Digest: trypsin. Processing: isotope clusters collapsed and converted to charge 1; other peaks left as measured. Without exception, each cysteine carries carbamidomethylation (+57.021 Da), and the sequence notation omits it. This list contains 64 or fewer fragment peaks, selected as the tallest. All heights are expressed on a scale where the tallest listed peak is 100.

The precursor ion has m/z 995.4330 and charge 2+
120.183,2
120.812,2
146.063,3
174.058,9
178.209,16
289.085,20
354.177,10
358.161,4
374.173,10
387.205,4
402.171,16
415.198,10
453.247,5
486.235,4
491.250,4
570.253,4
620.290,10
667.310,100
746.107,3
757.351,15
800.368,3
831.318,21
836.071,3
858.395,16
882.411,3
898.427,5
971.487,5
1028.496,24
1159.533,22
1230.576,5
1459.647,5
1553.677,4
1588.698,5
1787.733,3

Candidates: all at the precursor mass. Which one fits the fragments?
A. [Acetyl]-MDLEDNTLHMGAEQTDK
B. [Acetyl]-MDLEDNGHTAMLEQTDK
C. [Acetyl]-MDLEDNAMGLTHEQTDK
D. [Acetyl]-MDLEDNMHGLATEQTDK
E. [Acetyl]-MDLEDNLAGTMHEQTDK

C = [Acetyl]-MDLEDNAMGLTHEQTDK.

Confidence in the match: almost certain
Ion assignments: [(1028.50, "y9"), (1159.53, "y10"), (831.32, "b7"), (289.09, "b2"), (858.40, "y7"), (402.17, "b3"), (757.35, "y6"), (374.17, "a3"), (620.29, "y5"), (174.06, "b1"), (971.49, "y8"), (1588.70, "y14"), (1230.58, "y11"), (1459.65, "y13"), (358.16, "internal-DLE"), (486.24, "y8^2+"), (491.25, "y4"), (146.06, "a1")]